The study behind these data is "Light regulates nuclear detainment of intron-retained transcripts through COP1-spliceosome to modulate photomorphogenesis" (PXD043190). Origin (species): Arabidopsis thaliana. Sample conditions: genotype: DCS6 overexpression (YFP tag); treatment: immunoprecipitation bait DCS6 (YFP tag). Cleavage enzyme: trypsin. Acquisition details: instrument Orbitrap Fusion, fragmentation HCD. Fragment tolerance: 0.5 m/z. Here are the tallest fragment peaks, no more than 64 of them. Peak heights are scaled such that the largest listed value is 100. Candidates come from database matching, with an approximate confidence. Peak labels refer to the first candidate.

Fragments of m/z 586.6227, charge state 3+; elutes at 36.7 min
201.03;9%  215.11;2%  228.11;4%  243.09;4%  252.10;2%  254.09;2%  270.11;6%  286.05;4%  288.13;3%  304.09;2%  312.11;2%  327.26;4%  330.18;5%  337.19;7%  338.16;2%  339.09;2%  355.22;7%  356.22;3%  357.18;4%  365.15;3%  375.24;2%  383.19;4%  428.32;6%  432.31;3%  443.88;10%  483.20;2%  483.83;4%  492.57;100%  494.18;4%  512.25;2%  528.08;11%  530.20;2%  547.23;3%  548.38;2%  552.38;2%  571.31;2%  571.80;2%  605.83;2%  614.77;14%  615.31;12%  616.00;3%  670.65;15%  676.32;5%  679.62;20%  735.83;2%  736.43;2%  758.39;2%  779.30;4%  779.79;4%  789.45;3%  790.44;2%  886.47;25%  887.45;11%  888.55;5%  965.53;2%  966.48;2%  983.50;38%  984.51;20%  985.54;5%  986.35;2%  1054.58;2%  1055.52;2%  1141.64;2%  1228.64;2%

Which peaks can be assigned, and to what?
| m/z | ion |
|---|---|
| 432.31 | y(3) +REK |
| 547.23 | y(4) +D |
| 676.32 | y(5) +E |
| 789.45 | y(6) +L |
| 886.47 | y(7) +P |
| 443.88 | y(7)^2 |
| 983.50 | y(8) +P |
| 492.57 | y(8)^2 |
| 1054.58 | y(9) +A |
| 528.08 | y(9)^2 |
| 1141.64 | y(10) +S |
| 571.31 | y(10)^2 |
| 1228.64 | y(11) +S |
| 614.77 | y(11)^2 |
| 679.62 | y(12)^2 +E |
| 779.30 | y(14)^2 +SL |
| 201.03 | b(2) +EA |
| 288.13 | b(3) +S |
| 965.53 | y(8)-18 |
| 270.11 | b(3)-18 |
| 383.19 | b(4)-18 |
| 512.25 | b(5)-18 |
| 670.65 | y(12)-18^2 or y(12)-17^2 |
| 548.38 | y(4) isotope |
| 790.44 | y(6) isotope |
| 887.45 | y(7) isotope |
| 984.51 | y(8) isotope |
| 1055.52 | y(9) isotope |

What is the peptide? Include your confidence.
EASLESSAPPLEDREK
Confidence: 0.99
Close rivals: n/a

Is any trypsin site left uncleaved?
Count: 1. Location: after R14.